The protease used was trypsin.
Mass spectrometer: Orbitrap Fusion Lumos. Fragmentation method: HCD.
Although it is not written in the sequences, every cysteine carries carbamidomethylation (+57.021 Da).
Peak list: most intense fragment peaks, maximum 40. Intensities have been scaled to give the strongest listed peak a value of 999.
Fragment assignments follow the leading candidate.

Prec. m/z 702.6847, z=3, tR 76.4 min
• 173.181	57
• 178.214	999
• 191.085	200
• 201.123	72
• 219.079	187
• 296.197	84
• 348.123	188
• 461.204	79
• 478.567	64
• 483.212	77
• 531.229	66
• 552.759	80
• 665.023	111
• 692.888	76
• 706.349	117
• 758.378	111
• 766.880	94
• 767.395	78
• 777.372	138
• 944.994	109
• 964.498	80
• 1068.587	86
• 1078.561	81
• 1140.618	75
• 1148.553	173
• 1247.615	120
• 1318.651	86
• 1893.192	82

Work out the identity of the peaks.
191.085 a2, 348.123 b3, 219.079 b2, 1148.553 y10, 777.372 y8, 1247.615 y11, 758.378 y14-NH3^2, 766.880 y14^2, 1318.651 y12, 461.204 b4

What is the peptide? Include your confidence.
SMELIDVAVEK[+114.0429]AGESANTK
Posterior probability: 99%

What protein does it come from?
Potassium voltage-gated channel subfamily B member 2 (KCNB2, Q92953), residues 461 to 479.

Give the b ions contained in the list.
b2, b3 and b4.